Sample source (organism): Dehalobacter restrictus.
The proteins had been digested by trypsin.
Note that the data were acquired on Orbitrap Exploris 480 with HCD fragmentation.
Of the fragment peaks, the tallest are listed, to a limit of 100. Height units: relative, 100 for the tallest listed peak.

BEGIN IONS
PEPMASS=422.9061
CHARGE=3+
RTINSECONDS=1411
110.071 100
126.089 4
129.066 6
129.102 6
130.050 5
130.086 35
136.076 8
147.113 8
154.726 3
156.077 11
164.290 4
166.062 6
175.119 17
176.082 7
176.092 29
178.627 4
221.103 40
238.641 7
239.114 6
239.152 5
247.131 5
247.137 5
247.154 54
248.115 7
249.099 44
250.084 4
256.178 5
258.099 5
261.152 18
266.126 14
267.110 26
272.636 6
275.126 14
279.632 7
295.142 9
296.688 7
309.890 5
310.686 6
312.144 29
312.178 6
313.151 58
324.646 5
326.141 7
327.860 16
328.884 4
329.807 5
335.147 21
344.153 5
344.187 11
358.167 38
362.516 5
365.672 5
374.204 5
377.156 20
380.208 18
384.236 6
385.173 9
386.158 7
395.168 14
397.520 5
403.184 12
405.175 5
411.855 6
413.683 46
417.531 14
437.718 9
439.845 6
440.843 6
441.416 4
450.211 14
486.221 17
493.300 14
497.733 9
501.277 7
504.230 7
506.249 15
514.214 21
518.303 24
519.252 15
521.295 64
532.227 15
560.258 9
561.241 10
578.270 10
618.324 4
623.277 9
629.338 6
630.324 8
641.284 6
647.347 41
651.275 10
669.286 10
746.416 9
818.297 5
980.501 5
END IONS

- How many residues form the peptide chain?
  10 residues.

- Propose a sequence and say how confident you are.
  VRQHVENTRK (prob. 99%)

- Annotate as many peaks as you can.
  147.113 → y1
518.303 → y4
647.347 → y5
746.416 → y6
256.178 → b2
384.236 → b3
521.295 → b4
261.152 → b4^2+
310.686 → b5^2+
129.102 → y1-H2O
130.086 → y1-NH3
501.277 → y4-NH3
629.338 → y5-H2O
630.324 → y5-NH3
239.152 → b2-NH3
493.300 → a4
110.071 → immonium H